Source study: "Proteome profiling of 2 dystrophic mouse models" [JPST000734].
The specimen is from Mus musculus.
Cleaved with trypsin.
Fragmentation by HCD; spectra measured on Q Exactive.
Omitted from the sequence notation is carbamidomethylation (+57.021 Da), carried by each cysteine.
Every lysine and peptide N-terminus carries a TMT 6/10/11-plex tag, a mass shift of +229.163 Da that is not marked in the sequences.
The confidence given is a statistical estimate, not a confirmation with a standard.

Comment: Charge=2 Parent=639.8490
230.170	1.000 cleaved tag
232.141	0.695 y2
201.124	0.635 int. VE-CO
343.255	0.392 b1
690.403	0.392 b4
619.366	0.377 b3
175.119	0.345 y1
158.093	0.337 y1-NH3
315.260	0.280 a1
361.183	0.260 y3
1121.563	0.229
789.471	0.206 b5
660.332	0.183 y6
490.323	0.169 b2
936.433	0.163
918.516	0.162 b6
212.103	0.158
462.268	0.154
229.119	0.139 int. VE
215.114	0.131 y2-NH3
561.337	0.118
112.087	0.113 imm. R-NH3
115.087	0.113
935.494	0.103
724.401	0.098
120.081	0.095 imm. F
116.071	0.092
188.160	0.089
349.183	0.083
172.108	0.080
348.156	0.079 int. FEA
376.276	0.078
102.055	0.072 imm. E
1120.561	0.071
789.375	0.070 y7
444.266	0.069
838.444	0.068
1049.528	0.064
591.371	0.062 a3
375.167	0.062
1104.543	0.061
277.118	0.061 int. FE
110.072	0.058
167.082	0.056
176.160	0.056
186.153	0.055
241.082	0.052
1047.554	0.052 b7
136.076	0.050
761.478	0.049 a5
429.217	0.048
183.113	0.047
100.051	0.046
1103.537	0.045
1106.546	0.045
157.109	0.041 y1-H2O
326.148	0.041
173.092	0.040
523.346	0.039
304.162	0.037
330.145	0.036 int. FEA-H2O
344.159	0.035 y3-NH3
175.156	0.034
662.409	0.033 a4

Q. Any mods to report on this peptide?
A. Negative.

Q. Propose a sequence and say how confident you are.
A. LFEAVEEGR (confidence 0.99)

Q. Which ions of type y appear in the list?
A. y1, y2, y3, y6 and y7.

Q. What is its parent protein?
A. U4/U6 small nuclear ribonucleoprotein Prp3 (Prpf3, Q922U1), residues 66 to 74.

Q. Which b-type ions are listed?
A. b1, b2, b3, b4, b5, b6 and b7.